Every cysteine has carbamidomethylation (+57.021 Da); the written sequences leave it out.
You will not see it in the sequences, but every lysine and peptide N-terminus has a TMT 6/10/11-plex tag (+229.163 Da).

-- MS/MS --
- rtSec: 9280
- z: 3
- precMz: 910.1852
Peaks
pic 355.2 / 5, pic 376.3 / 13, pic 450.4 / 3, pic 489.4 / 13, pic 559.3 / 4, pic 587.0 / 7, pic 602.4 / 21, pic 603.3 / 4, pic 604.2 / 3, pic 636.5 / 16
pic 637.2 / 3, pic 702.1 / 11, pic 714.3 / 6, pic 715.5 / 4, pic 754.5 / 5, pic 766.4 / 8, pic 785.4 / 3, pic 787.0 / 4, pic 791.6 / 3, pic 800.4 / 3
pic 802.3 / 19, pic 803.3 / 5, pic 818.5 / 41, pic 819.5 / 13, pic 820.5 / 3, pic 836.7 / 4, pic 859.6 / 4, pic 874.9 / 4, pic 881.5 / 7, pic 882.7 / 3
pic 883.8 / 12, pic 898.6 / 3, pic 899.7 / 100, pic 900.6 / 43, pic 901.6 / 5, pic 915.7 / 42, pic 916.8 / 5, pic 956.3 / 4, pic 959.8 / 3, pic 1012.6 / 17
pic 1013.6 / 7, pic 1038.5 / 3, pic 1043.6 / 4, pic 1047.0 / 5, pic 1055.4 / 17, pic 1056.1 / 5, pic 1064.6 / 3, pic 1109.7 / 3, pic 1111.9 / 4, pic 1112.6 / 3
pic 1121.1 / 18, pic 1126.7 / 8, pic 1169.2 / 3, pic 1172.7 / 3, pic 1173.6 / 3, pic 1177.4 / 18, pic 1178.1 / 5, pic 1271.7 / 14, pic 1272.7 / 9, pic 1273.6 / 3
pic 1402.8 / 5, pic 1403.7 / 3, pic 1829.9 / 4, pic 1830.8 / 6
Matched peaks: 899.7 is y(6), 900.6 is y(6) 13C, 915.7 is b(14)^2+, 818.5 is b(5), 602.4 is y(3), 802.3 is b(12)^2+, 1121.1 is b(18)^2+, 1177.4 is b(19)^2+, 1012.6 is y(16)^2+ or y(7), 636.5 is b(9)^2+, 1271.7 is b(9), 489.4 is y(2), 376.3 is y(1), 819.5 is b(5) 13C, 702.1 is b(10)^2+, 1272.7 is b(9) 13C, 1126.7 is y(8), 766.4 is b(11)^2+, 881.5 is y(6)-H2O, 1402.8 is b(10), 1056.1 is y(17)^2+, 1043.6 is b(7), 603.3 is y(3) 13C, 956.3 is y(15)^2+, 1829.9 is b(14), 1172.7 is b(8), 800.4 is b(5)-H2O, 1173.6 is b(8) 13C, 1109.7 is y(8)-NH3, 1403.7 is b(10) 13C, 450.4 is y(6)^2+
Proposed sequence: LM[Oxidation]QSLPQEVMEANLPSILLK
Assignment confidence: firm
Chemical formula: C116[13C]8H212N26[15N]2O35S2
Monoisotopic mass: 2727.5320 Da
Matched intensity: 75%
Backbone bonds with an ion: 12 of 19
Source protein: Small subunit processome component 20 homolog (UTP20, O75691)
Organism: Homo sapiens
Residues the ladder does not order: L1-Q3, S4-L5, P6-Q7, N13-L14, P15-I17

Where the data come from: The sample was taken from Homo sapiens. Conditions of this sample: fraction: 5. The protein sample was treated with trypsin for digestion. Mass spectrometer: Orbitrap Fusion Lumos. Fragmentation method: CID. Low-resolution MS/MS; allow 0.5 m/z on fragment masses.